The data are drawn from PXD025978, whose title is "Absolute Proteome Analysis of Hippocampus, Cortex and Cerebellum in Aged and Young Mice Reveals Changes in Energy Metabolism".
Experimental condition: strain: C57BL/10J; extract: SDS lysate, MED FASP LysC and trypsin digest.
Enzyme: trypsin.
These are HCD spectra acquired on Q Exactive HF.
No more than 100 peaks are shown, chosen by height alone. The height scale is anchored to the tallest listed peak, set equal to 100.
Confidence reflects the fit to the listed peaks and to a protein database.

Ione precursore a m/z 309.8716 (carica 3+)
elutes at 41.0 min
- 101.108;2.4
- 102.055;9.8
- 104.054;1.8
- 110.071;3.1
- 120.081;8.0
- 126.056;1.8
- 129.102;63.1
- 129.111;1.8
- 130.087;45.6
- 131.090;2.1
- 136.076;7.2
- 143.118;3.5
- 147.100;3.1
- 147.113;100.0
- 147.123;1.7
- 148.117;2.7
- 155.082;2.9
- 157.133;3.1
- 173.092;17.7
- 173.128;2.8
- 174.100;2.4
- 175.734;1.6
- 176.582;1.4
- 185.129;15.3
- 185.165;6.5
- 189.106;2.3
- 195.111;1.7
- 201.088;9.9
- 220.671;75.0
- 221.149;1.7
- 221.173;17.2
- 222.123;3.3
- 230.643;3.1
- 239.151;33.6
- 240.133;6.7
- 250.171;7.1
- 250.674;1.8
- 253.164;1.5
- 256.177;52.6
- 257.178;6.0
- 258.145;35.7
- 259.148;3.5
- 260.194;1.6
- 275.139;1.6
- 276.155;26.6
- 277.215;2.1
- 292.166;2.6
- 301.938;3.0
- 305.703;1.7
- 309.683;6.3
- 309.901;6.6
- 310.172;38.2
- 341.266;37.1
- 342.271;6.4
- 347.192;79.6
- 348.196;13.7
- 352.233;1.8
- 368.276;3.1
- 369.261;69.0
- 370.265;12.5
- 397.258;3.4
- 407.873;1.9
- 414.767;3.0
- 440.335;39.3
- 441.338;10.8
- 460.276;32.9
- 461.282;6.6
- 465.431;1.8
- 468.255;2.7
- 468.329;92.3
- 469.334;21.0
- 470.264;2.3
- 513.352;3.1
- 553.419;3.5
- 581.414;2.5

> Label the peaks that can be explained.
101.108 -> imm(K), 102.055 -> imm(E), 120.081 -> b2-NH3(2+), 129.102 -> y1-H2O, 130.087 -> y1-NH3, 131.090 -> y1-NH3+i, 147.113 -> y1, 148.117 -> y1+i, 157.133 -> int(IA-CO), 173.092 -> int(AE-CO), 174.100 -> y3(2+), 185.129 -> int(IA), 201.088 -> int(AE), 230.643 -> y4(2+), 239.151 -> b2-NH3, 256.177 -> b2, 257.178 -> b2+i, 258.145 -> y2-H2O, 259.148 -> y2-H2O+i, 276.155 -> y2, 341.266 -> a3, 342.271 -> a3+i, 347.192 -> y3, 348.196 -> y3+i, 352.233 -> b3-NH3, 369.261 -> b3, 370.265 -> b3+i, 414.767 -> y7(2+), 440.335 -> a4, 441.338 -> a4+i, 460.276 -> y4, 461.282 -> y4+i, 468.329 -> b4, 469.334 -> b4+i, 553.419 -> a5, 581.414 -> b5

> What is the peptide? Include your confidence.
1. VRLVIAEK (0.99)

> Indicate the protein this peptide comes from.
Ganglioside-induced differentiation-associated protein 1 (Gdap1, O88741), residues 40 to 47; number of other genes with the same peptide: 1.